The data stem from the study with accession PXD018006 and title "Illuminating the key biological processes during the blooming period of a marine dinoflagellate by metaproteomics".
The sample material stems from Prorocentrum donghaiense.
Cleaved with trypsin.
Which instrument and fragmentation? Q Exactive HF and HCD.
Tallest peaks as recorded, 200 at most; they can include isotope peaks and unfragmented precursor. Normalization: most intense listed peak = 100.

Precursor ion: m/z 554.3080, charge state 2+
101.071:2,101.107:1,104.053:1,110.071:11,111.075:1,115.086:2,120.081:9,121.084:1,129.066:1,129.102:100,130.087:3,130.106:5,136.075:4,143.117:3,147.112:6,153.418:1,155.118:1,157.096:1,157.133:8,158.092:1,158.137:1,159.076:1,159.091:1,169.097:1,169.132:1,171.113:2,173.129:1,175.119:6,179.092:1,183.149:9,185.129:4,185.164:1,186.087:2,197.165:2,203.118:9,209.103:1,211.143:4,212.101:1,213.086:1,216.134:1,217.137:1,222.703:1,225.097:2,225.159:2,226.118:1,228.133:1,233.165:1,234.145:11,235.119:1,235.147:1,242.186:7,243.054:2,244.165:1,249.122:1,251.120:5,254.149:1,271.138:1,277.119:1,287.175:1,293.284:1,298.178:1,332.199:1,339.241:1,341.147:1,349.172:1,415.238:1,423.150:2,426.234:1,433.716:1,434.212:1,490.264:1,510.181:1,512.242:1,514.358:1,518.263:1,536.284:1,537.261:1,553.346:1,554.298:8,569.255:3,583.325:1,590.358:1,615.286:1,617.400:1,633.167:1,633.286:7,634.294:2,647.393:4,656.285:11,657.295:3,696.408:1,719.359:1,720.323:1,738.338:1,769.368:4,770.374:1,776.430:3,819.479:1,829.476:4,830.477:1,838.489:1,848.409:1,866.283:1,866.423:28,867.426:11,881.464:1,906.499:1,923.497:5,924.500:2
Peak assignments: y1 = 147.112 | y2 = 234.145 | y3 = 349.172 | y5 = 569.255 | y6 = 656.285 | y7 = 769.368 | y8 = 866.423 | y8^2+ = 433.716 | b2 = 242.186 | b3 = 339.241 | y1-H2O = 129.102 | y1-NH3 = 130.087 | y2-H2O = 216.134 | y8-H2O = 848.409 | b2-NH3 = 225.159 | internal PLS = 298.178 | internal SGYD = 423.150 | internal PLSGY = 518.263 | internal PLSGYD = 633.286 | K immonium = 101.107 | Y immonium = 136.075 | y1-H2O 13C = 130.106 | y2 13C = 235.147 | internal PLSGYD 13C = 634.294 | y6 13C = 657.295 | y7 13C = 770.374 | y8 13C = 867.426
Sequence: LKPLSGYDSK (prob. 99%)
Modifications: none
Elemental formula: C50H82N12O16
Monoisotopic mass: 1106.5972 Da
Precursor mass error: +3.9 ppm
Cleavages seen: 7 of 9
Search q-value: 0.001
From protein: Lsm14-like N-terminal domain-containing protein (PCOR1329_LOCUS79803, A0ABN9XU38)
Protein positions: 362-371
Precursor neutral mass: 1106.601 Da
Stretches of unproven order: L1-K2, G6-Y7